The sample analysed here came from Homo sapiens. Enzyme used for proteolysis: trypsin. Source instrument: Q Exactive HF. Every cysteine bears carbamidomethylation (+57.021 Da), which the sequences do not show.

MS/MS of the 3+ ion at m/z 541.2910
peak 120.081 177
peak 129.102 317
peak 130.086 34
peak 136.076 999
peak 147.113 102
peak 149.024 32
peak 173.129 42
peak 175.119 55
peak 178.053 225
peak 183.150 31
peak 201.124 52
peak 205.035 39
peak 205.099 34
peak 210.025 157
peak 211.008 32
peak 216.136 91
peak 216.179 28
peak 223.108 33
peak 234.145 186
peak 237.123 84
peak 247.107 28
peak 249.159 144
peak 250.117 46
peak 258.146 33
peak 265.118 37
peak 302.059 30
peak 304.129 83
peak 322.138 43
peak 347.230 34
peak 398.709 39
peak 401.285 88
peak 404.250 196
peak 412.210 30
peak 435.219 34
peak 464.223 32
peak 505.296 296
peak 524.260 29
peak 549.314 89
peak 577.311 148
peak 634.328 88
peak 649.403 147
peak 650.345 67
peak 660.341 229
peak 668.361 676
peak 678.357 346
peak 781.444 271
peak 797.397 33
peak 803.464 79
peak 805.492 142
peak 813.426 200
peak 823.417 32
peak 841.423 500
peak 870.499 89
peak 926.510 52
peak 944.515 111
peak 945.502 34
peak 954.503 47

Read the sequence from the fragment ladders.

A neutral mass of 1620.851 Da follows from the precursor at m/z 541.2910 with charge 3+.

With water plus a proton (19.018) as the starting point, the y ladder from the C-terminus reads:
y1 147.113: +128.095 = K
y2 234.145: +87.032 = S
y3 347.230: +113.085 = L/I
y4 404.250: +57.020 = G
y5 505.296: +101.046 = T
y6 668.361: +163.065 = Y
y7 781.444: +113.083 = L/I
y8 944.515: +163.071 = Y
Delta mass, final y ion to intact peptide (MH+): 677.34 = an unassigned stretch

With a proton (1.007) as the starting point, the b ladder from the N-terminus reads:
b? 464.223: +463.216 = an unassigned stretch
b? 577.311: +113.088 = L/I
b? 678.357: +101.046 = T
b? 841.423: +163.066 = Y
b? 954.503: +113.080 = L/I

Combined: [463.216 Da]LTYLYTGLSK. These steps give only the mass of each gap. Each L may be isoleucine.

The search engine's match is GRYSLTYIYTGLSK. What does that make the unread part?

463.216 Da is GRYS, whose residues add up to 463.218.
The peptide's calculated mass is 1620.851 Da.

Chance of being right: 0.99
Peak assignments: 147.113 y1, 234.145 y2, 347.230 y3, 404.250 y4, 505.296 y5, 668.361 y6, 781.444 y7, 944.515 y8, 464.223 b4, 577.311 b5, 678.357 b6, 841.423 b7, 954.503 b8, 129.102 y1-H2O, 130.086 y1-NH3, 216.136 y2-H2O, 650.345 y6-H2O, 926.510 y8-H2O, 660.341 b6-H2O, 823.417 b7-H2O, 412.210 b7-H2O 2+, 549.314 a5, 813.426 a7, 173.129 internal SL-CO, 201.124 internal SL, 237.123 internal TY-CO, 247.107 internal TY-H2O, 258.146 internal GLS, 265.118 internal TY, 304.129 internal YTG-H2O, 322.138 internal YTG, 136.076 immonium Y